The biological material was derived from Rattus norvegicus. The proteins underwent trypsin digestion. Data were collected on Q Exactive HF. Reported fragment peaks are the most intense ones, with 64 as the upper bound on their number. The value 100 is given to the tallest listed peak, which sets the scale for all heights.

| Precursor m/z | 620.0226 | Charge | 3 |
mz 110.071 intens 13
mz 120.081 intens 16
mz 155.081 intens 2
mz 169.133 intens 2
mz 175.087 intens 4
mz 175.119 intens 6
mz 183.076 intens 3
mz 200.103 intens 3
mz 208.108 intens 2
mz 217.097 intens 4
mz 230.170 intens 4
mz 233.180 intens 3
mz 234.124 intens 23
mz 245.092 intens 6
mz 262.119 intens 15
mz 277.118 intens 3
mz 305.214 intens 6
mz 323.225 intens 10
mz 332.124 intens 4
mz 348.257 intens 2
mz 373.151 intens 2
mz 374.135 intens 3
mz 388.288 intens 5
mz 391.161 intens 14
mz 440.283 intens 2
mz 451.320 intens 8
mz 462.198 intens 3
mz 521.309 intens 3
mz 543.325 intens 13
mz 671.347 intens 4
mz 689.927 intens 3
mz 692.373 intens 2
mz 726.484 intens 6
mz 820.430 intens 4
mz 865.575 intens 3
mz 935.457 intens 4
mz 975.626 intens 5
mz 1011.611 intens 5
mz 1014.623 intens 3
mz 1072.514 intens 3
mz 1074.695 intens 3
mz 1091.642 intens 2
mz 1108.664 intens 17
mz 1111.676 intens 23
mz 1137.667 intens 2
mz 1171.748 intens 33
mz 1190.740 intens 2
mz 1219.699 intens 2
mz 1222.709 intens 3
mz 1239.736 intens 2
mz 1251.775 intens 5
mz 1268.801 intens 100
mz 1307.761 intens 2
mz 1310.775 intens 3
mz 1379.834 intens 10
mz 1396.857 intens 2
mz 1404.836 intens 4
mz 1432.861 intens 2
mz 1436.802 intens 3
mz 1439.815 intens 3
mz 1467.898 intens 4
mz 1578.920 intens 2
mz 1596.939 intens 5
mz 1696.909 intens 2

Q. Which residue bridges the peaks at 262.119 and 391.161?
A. Delta = 129.042; match: glutamate (E) (residue mass 129.043).

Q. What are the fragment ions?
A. 1268.801 y(9), 1171.748 y(8), 234.124 a(2), 120.081 immonium F, 262.119 b(2), 391.161 b(3), 543.325 y(5), 1379.834 y(10)-17, 175.119 y(1), 726.484 internal PPVK(+304.21), 245.092 b(2)-17, 305.214 whole tag, 975.626 y(6), 1596.939 y(12), 1251.775 y(9)-17, 1467.898 y(11), 374.135 b(3)-17, 689.927 y(10)-18^2+, 200.103 internal AQ, 1074.695 y(7), 277.118 internal FE, 462.198 b(4), 155.081 internal PG, 1578.920 y(12)-18, 1396.857 y(10), 373.151 b(3)-18

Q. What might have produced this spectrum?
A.
#1 NFEAQPPVK(+304.21)PGLTR: high, 99%

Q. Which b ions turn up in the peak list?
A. b2, b3 and b4.